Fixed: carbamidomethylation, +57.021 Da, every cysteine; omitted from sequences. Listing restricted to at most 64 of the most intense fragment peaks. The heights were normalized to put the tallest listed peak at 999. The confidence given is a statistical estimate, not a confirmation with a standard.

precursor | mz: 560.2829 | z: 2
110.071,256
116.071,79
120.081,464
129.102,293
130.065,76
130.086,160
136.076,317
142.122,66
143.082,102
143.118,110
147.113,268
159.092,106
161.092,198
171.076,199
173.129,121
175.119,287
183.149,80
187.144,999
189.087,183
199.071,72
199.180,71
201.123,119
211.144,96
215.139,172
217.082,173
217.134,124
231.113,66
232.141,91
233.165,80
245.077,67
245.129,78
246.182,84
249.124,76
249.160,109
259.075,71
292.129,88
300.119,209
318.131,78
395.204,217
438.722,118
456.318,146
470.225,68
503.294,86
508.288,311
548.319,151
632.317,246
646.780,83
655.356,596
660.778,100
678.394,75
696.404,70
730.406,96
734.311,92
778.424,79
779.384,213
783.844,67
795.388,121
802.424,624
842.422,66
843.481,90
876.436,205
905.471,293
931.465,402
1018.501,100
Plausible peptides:
- TSEFFIYGR | 90%
Formula: C53H74N12O15; Theoretical neutral mass: 1118.5397 Da; Error: +10.3 ppm; Intensity explained: 39%; Bonds covered: 8 of 8; Residues the ladder does not order: none
Annotation:
110.071,256 none
116.071,79 none
120.081,464 F immonium
129.102,293 none
130.065,76 none
130.086,160 none
136.076,317 Y immonium
142.122,66 none
143.082,102 none
143.118,110 none
147.113,268 none
159.092,106 none
161.092,198 a2
171.076,199 b2-H2O
173.129,121 none
175.119,287 y1
183.149,80 none
187.144,999 none
189.087,183 b2
199.071,72 none
199.180,71 none
201.123,119 none
211.144,96 none
215.139,172 none
217.082,173 none
217.134,124 none
231.113,66 none
232.141,91 y2
233.165,80 none
245.077,67 none
245.129,78 none
246.182,84 none
249.124,76 none
249.160,109 none
259.075,71 none
292.129,88 none
300.119,209 b3-H2O
318.131,78 b3
395.204,217 y3
438.722,118 none
456.318,146 none
470.225,68 none
503.294,86 none
508.288,311 y4
548.319,151 none
632.317,246 none
646.780,83 none
655.356,596 y5
660.778,100 none
678.394,75 none
696.404,70 none
730.406,96 none
734.311,92 none
778.424,79 none
779.384,213 none
783.844,67 none
795.388,121 none
802.424,624 y6
842.422,66 none
843.481,90 none
876.436,205 none
905.471,293 none
931.465,402 y7
1018.501,100 y8

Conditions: The digestion used trypsin. The experiment used Orbitrap Fusion Lumos as its mass spectrometer.